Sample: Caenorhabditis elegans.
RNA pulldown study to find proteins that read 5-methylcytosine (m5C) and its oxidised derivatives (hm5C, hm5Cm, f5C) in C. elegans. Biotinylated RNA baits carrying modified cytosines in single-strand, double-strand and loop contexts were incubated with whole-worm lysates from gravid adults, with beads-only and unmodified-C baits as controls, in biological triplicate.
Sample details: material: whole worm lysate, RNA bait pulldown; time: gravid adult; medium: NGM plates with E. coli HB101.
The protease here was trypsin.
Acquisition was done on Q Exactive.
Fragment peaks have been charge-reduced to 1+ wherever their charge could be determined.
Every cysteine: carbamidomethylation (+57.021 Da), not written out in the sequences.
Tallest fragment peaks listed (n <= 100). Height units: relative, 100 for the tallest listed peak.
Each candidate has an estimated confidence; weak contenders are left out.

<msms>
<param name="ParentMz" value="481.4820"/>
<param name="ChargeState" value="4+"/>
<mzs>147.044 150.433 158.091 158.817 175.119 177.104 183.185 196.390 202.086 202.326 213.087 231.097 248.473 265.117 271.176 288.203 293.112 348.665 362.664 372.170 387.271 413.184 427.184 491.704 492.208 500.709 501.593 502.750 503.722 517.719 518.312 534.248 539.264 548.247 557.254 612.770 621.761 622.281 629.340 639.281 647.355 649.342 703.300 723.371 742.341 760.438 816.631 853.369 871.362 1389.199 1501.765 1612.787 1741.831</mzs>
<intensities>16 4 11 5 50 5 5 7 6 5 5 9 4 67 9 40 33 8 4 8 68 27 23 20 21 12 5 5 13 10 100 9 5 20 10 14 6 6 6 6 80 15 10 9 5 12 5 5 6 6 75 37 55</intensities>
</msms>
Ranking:
  YEEGFDRHELEMVLR [99%]
PTMs: none
Calculated monoisotopic mass: 1921.8992 Da
Explained intensity: 67%
Bond coverage: 10 of 14
From protein: Histone H1 (CELE_ZK484.3, O44895)
Protein positions: 39-53
Order not shown by the fragments: Y1-E2, G4-F5, D6-H8
Identified fragments: y1 = 175.119, y2 = 288.203, y3 = 387.271, y4 = 518.312, y5 = 647.355, y6 = 760.438, y10 2+ = 649.342, y12 = 1501.765, b2 = 293.112, b8 2+ = 517.719, b11 2+ = 703.300, y1-NH3 = 158.091, y2-NH3 = 271.176, y5-H2O = 629.340, y13-H2O = 1612.787, y14-H2O = 1741.831, a2 = 265.117